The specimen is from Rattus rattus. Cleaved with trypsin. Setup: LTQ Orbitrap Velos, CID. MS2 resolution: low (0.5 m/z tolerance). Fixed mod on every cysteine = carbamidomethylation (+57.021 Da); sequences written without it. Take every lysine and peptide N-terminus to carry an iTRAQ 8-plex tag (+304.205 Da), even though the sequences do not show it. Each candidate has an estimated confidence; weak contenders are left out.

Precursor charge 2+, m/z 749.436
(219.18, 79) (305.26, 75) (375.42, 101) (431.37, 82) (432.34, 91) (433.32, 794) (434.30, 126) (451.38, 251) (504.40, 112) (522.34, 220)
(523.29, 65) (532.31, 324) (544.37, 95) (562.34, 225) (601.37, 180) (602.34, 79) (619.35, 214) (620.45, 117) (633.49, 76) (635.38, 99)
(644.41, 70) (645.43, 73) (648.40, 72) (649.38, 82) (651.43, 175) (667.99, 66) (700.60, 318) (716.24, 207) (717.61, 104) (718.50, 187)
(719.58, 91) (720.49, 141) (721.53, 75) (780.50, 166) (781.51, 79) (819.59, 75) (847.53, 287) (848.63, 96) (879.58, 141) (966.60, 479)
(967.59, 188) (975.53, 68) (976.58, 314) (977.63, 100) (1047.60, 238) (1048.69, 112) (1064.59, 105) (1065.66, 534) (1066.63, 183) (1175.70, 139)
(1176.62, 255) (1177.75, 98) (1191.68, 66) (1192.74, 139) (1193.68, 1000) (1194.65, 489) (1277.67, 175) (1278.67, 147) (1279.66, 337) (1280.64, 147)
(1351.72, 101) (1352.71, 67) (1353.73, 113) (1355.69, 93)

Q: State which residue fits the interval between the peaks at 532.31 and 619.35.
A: Gap: 87.04 | Match: serine (S) | Residue mass: 87.03

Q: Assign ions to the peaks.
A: y1 +K at 451.38 | y2 +A at 522.34 | y3 +E at 651.43 | y4 +E at 780.50 | y5 +V at 879.58 | y6 +S at 966.60 | y7 +V at 1065.66 | b1 +Q at 433.32 | b2 +V at 532.31 | b3 +S at 619.35 | b4 +V at 718.50 | b5 +E at 847.53 | b6 +E at 976.58 | b7 +A at 1047.60 | y3-H2O at 633.49 | b3-H2O at 601.37 | a5 at 819.59 | a2 or y2-H2O at 504.40 | y2 iso1 at 523.29 | b4 iso1 at 719.58 | y4 iso1 at 781.51 | b5 iso1 at 848.63 | y6 iso1 at 967.59 | b6 iso1 at 977.63 | b7 iso1 at 1048.69 | y7 iso1 at 1066.63

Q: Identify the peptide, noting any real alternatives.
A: QVSVEEAK
Confidence in the match: 99%

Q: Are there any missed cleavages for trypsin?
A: Zero.

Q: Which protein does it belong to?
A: Ras-related protein Ral-A (Rala, P63322, Rattus norvegicus), residues 136 to 143.

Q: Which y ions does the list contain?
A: y1, y2, y3, y4, y5, y6 and y7.

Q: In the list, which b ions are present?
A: b1, b2, b3, b4, b5, b6 and b7.